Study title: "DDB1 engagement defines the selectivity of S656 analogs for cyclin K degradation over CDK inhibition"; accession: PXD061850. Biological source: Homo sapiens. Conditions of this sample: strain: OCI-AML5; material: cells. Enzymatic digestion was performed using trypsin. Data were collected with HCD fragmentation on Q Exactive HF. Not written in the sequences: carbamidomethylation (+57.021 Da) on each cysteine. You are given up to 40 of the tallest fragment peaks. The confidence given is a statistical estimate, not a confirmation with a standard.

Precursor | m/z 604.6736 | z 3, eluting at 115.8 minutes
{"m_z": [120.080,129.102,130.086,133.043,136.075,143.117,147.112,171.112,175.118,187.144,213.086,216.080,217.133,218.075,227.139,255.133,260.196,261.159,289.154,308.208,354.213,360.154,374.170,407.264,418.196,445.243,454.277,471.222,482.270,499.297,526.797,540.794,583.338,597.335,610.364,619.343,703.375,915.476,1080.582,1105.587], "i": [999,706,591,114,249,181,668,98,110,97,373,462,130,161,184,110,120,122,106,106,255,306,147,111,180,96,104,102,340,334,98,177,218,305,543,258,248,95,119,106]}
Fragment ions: imm. F 120.08 | y1-H2O 129.10 | y1-NH3 130.09 | internal GI-CO 143.12 | y1 147.11 | internal GI 171.11 | internal PD 213.09 | y2 260.20 | internal FI 261.16 | b6(2+) 354.21 | internal PDF 360.15 | internal PFE 374.17 | y3 407.26 | a4 454.28 | internal PPFE 471.22 | b4 482.27 | b9(2+) 540.79 | b10(2+) 597.34 | b5 610.36 | y5 619.34 | b12(2+) 703.38 | b9 1080.58 | y9 1105.59
Hits:
  (+26)-RGIEKPPFELPDFIK, 0.70
  none of these, 0.30
Observed mass: 1810.999 Da